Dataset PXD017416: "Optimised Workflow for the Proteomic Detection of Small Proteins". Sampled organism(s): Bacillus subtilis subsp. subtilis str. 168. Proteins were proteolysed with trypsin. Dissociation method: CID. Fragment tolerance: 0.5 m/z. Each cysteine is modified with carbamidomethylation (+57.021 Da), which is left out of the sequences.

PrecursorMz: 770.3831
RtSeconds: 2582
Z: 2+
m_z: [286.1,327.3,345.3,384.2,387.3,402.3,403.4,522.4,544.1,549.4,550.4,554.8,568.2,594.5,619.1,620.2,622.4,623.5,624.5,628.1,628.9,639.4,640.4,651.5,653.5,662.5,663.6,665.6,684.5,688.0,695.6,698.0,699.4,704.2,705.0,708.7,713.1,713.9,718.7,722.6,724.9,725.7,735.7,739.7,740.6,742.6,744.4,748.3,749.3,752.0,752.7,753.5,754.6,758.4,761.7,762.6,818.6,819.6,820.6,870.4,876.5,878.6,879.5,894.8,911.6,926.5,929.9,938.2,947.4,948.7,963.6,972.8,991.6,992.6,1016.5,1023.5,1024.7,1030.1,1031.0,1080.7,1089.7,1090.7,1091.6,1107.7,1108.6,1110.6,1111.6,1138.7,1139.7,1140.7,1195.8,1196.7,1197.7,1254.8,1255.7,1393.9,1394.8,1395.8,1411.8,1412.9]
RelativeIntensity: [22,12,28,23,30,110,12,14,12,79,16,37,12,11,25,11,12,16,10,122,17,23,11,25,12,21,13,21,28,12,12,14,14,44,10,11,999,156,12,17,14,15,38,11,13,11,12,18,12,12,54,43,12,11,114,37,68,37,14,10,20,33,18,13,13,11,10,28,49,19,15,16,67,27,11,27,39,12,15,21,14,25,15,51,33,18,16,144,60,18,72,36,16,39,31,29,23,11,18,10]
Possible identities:
#1 DGLFCERIFGPTK, 0.99
Modifications: only the fixed ones | Formula: C69H106N18O20S | Calculated monoisotopic mass: 1538.7551 Da | Error: -2.3 ppm | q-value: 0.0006 | From protein: DNA-directed RNA polymerase subunit beta' (rpoC, P37871) | Position in protein: 44-56 | Taxon: Bacillus subtilis | Observed mass: 1538.752 Da
Identified fragments: {"345.3": "y3", "402.3": "y4", "549.4": "y5", "662.5": "y6", "818.6": "y7", "1107.7": "y9", "1254.8": "y10", "628.1": "y10²⁺", "684.5": "y11²⁺", "713.1": "y12²⁺", "286.1": "b3", "878.6": "b7", "991.6": "b8", "1138.7": "b9", "1195.8": "b10", "1393.9": "b12", "1090.7": "y9-NH3", "761.7": "precursor-H2O²⁺", "403.4": "y4 iso1", "550.4": "y5 iso1", "819.6": "y7 iso1", "879.5": "b7 iso1", "992.6": "b8 iso1", "1091.6": "y9-NH3 iso1", "1108.6": "y9 iso1", "1139.7": "b9 iso1", "1196.7": "b10 iso1", "1255.7": "y10 iso1", "1394.8": "b12 iso1"}